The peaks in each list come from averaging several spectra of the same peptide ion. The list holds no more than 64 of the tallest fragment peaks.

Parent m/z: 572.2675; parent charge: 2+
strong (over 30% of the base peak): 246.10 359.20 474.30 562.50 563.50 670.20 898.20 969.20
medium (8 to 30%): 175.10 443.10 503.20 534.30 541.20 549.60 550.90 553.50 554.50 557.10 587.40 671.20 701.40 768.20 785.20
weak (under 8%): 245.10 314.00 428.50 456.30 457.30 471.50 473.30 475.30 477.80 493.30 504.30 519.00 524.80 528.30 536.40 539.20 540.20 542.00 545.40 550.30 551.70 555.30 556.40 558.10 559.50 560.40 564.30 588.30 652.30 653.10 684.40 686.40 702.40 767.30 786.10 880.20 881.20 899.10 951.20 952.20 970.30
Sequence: Q[-17.0265]SDENLDLAR
Confidence: 0.99
Mods: cyclisation to pyroglutamate on Q1; Chemical formula: C46H74N14O20; Protein: Lon protease homolog, mitochondrial (Lonp1, Q924S5); Protein positions: 463-472; Species: Rattus norvegicus
Fragment annotation: y1 (175.10) | y2 (246.10) | b3 (314.00) | y3 (359.20) | b4 (443.10) | y4-H2O (456.30) | y8++ (473.30) | y4 (474.30) | y4 13C (475.30) | b5-H2O (539.20) | b5 (557.10) | b5 13C (558.10) | prec-H2O++ (563.50) | y5 (587.40) | y5 13C (588.30) | b6-H2O (652.30) | b6 (670.20) | b6 13C (671.20) | y6-NH3 (684.40) | y6 (701.40) | y6 13C (702.40) | b7-H2O (767.30) | b7-NH3 (768.20) | b7 (785.20) | b7 13C (786.10) | b8 (898.20) | b8 13C (899.10)

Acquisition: Sampled organism(s): Rattus norvegicus. Peptides were fragmented with CID. Fragment masses are of low resolution, good to about 0.5 m/z.